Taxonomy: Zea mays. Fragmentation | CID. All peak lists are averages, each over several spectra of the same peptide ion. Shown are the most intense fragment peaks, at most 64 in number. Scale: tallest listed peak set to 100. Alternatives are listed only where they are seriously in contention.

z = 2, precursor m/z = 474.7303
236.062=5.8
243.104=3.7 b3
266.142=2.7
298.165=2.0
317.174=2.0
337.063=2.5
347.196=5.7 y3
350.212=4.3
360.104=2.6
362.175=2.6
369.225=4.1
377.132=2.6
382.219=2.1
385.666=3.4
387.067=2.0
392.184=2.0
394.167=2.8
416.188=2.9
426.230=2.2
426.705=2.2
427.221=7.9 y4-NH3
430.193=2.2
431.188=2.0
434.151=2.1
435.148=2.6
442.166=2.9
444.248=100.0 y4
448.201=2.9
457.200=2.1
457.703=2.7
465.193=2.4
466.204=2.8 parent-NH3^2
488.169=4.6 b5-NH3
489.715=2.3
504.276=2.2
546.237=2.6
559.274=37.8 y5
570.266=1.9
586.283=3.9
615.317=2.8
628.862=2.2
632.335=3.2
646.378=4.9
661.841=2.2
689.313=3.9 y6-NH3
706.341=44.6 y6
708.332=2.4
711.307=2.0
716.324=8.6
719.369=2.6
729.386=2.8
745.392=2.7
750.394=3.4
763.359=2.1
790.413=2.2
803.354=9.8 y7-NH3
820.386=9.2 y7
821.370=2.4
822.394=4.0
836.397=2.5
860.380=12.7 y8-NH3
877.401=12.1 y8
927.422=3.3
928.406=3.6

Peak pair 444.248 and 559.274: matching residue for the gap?
A gap of 115.026 fits aspartate (D), residue mass 115.027.

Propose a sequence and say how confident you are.
AGNFDPTAR (confident, 99%)